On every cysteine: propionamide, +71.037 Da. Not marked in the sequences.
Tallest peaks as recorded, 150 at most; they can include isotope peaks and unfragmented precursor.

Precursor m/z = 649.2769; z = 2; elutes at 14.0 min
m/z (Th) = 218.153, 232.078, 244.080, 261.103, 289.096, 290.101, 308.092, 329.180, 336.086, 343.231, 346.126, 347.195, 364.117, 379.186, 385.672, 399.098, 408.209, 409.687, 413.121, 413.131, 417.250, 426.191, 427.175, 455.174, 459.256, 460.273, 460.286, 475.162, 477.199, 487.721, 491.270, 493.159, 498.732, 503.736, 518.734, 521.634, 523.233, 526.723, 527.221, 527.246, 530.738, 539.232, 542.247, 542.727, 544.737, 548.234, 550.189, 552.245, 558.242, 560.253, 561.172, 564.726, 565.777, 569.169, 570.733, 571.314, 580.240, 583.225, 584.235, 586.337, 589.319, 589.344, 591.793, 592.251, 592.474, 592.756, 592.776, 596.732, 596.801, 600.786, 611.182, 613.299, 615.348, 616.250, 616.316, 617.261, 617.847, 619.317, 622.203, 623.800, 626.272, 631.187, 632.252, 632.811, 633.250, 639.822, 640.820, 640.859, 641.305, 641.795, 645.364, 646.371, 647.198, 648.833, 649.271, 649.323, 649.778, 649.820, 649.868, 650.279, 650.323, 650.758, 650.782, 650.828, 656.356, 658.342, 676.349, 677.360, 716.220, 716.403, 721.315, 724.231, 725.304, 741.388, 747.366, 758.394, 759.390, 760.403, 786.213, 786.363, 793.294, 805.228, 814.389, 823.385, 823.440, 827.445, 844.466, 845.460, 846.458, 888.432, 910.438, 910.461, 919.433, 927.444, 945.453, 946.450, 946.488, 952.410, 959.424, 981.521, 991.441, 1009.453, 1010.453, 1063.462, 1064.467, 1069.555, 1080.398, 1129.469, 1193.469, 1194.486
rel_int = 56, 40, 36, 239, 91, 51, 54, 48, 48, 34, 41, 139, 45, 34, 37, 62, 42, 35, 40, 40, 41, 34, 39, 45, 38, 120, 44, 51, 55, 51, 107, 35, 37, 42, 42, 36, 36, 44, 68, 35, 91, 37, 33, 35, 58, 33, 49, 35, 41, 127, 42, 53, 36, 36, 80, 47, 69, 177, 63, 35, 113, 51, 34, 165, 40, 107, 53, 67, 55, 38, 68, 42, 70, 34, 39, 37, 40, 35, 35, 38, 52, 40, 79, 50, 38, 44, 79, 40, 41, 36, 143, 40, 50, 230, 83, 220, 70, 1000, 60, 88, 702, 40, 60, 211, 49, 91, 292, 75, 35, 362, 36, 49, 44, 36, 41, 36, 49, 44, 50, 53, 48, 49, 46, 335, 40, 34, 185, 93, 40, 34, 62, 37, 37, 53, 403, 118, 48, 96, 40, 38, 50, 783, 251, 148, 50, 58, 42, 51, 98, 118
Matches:
- NCGEM[+15.9949]SEIEAK (0.99)
Modifications: oxidation on M5
Chemical formula: C50H84N14O22S2
Calculated mass: 1296.5326 Da
Mass error: +5.1 ppm
Matched intensity: 33%
From protein: Talin-2 (TLN2, Q9Y4G6)
Residues: 288-298
Organism: Homo sapiens
Precursor neutral mass: 1296.539 Da
Order taken from the database: G3-E4, A10-K11
Peak assignments: 218.153 [y2]; 261.103 [a2]; 289.096 [b2]; 329.180 [y3-H2O]; 347.195 [y3]; 364.117 [internal-EM[+15.9949]S]; 460.273 [y4]; 475.162 [b4]; 477.199 [internal-M[+15.9949]SEI]; 493.159 [internal-EM[+15.9949]SE]; 560.253 [y10-CH4SO++]; 571.314 [y5-H2O]; 589.319 [y5]; 592.251 [y10++]; 592.756 [y10++ M+1]; 622.203 [b5]; 649.271 [p++]; 649.778 [p++ M+1]; 650.279 [p++ M+2]; 650.782 [p++ M+3]; 658.342 [y6-H2O]; 676.349 [y6]; 759.390 [y7-CH4SO]; 823.385 [y7]; 888.432 [y8-CH4SO]; 945.453 [y9-CH4SO]; 946.450 [y9-CH4SO M+1]; 991.441 [y9-H2O]; 1009.453 [y9]; 1010.453 [y9 M+1]; 1080.398 [b9]

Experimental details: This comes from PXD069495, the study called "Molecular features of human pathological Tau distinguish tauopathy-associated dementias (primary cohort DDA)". The sample material stems from Homo sapiens. Proteins were cut into peptides with trypsin. The peptides were measured on timsTOF Pro.